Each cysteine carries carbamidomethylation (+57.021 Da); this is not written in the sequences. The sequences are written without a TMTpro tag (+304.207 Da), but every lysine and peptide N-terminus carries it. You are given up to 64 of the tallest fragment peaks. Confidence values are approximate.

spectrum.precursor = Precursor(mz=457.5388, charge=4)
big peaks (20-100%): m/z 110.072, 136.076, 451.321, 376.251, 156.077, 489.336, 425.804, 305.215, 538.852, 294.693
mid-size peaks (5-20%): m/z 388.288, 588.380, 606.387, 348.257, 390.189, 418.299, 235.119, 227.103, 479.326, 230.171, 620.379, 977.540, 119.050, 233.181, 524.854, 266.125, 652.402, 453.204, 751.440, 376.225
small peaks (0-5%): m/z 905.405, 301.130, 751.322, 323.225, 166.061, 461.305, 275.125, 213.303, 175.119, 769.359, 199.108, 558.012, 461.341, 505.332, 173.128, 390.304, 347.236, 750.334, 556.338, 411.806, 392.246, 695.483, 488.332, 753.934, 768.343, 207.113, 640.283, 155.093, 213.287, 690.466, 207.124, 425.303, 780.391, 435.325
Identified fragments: 110.072 is imm H, 136.076 is imm Y, 199.108 is PE-CO internal, 227.103 is PE internal, 294.693 is y2++, 301.130 is YH internal, 305.215 is intact tag, 376.225 is y3++, 390.304 is a1, 418.299 is b1, 425.804 is b2++, 451.321 is y1, 538.852 is b4++, 588.380 is y2, 620.379 is b5++, 751.440 is y3, 977.540 is y5
Matches: {"LKPEYHK": "95%"}
Mods: only the fixed ones; Formula: C67[13C]21H142N14[15N]6O20; Calculated mass: 1826.1236 Da; Mass error: +1.4 ppm; Explained intensity: 56%; Bonds covered: 5 of 6; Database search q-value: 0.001; Protein match: PHD finger protein 3 (PHF3, Q92576); Position in protein: 189-195; Organism: Homo sapiens; Observed mass: 1826.126 Da; Termini: one end was not made by the enzyme; Residues whose order the peaks leave open: P3-E4

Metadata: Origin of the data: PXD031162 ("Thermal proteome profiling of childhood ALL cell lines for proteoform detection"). The origin of the sample is Homo sapiens. Sample conditions: material: cells; health: childhood B cell precursor acute lymphoblastic leukemia; extract: soluble protein after heat treatment; fraction: 55. Proteins were subjected to digestion with trypsin. Note that the data were acquired on Q Exactive HF with HCD fragmentation.